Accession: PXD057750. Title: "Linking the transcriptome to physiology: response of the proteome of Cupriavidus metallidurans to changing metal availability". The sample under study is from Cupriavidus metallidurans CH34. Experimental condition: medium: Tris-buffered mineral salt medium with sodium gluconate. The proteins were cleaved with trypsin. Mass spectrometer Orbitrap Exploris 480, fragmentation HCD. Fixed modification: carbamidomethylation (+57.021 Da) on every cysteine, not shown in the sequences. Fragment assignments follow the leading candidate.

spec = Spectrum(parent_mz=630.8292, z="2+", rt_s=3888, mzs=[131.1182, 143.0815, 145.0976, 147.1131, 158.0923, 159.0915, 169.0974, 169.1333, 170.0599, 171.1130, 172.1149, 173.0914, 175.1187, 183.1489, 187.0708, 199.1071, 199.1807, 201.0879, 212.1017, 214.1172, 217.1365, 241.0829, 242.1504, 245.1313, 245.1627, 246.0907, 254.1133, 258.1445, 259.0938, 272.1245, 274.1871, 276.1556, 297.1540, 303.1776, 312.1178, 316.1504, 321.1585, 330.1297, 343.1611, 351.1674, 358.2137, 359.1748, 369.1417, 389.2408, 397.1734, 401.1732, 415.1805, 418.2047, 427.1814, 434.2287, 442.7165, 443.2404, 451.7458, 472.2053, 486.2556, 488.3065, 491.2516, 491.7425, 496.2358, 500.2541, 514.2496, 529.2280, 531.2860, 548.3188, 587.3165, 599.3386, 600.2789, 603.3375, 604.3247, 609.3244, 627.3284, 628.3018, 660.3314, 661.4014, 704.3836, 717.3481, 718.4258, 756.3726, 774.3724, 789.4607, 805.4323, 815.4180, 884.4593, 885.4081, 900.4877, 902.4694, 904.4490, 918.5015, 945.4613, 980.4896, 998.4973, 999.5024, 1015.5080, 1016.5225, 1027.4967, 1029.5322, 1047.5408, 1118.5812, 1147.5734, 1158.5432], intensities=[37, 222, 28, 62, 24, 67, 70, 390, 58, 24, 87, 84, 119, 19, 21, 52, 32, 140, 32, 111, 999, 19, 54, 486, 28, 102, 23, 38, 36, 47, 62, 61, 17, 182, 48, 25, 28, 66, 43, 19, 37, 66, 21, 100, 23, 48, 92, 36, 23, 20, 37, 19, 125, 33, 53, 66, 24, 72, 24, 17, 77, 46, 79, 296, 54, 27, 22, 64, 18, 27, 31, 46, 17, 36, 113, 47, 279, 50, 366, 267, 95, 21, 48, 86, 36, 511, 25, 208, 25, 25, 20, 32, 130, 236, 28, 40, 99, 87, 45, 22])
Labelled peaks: 147.1131 -> y1, 276.1556 -> y2, 389.2408 -> y3, 488.3065 -> y4, 603.3375 -> y5, 704.3836 -> y6, 805.4323 -> y7, 451.7458 -> y8^2, 1016.5225 -> y9, 1147.5734 -> y10, 245.1313 -> b2, 359.1748 -> b3, 258.1445 -> y2-H2O, 999.5024 -> y9-NH3, 500.2541 -> y9-NH3^2, 217.1365 -> a2, 316.1504 -> int. TDV, 415.1805 -> int. PTTD, 514.2496 -> int. PTTDV
ID: IMNPTTDVLEK
Estimated confidence: near certain
Modifications: none | Theoretical neutral mass: 1259.6431 Da | Cleavages seen: 10 of 10 | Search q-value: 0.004 | Protein's organism: Cupriavidus metallidurans